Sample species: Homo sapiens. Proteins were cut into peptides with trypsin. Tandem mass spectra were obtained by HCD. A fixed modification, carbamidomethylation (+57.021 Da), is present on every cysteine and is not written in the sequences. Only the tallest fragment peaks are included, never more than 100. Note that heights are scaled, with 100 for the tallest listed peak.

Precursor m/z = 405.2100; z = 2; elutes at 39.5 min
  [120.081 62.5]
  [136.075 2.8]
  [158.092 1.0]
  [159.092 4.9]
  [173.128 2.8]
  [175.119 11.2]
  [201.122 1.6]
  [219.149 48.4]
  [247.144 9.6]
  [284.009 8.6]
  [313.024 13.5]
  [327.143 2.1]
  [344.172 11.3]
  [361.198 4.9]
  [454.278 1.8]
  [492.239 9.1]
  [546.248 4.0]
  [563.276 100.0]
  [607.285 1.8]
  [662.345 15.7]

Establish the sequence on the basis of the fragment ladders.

With m/z 405.2100 and charge 2+, the precursor has a neutral mass of 808.405 Da.

y series, C-terminal residue first, counted from water plus a proton (19.018):
y1 175.119: +156.101 = R
y2 361.198: +186.079 = W
y3 492.239: +131.041 = M
y4 563.276: +71.037 = A
y5 662.345: +99.069 = V
Last y ion to MH+: 147.07 = F

The peptide matched here is FVAMWR; its mass is calculated as 808.405 Da.

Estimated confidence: very strong, 99%
Fragment matches:
  120.081 immonium F
  158.092 y1-NH3
  159.092 immonium W
  175.119 y1
  219.149 a2
  247.144 b2
  344.172 y2-NH3
  361.198 y2
  492.239 y3
  546.248 y4-NH3
  563.276 y4
  662.345 y5